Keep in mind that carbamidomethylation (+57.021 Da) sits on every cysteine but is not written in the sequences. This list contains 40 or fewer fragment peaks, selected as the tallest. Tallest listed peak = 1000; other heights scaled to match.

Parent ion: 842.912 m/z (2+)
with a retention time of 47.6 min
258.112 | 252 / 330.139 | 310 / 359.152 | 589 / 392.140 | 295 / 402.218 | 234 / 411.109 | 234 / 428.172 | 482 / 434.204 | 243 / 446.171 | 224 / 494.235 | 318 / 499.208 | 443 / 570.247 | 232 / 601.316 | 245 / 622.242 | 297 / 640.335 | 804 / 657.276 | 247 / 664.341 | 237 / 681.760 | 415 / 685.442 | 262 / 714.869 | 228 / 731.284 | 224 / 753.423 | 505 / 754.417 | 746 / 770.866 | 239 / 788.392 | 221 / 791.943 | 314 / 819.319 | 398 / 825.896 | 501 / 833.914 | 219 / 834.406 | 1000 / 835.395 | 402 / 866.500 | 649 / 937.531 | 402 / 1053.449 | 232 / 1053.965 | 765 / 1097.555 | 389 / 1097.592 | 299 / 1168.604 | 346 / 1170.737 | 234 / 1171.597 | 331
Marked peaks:
y5	640.335
y6	753.423
y7	866.500
y8	937.531
y9	1097.592
y10	1168.604
b2	258.112
b3	359.152
b8	819.319
b4-H2O	428.172
b5-H2O	499.208
b6-H2O	570.247
precursor-H2O++	833.914
precursor-NH3++	834.406
Best hit: EQTSAACALLQDLHK [confident]
PTMs: only the fixed ones
Chemical formula: C70H117N21O25S
Explained intensity: 44%
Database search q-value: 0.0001
Measured neutral mass: 1683.809 Da
Termini: one end was not made by the enzyme
Residues whose order the peaks leave open: E1-Q2, S4-A5, Q11-K15

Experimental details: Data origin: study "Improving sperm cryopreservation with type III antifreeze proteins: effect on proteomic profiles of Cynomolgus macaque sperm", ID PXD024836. Sample conditions: organism: Macaca fascicularis; material: sperm. Proteolysis: trypsin. Measured on timsTOF Pro.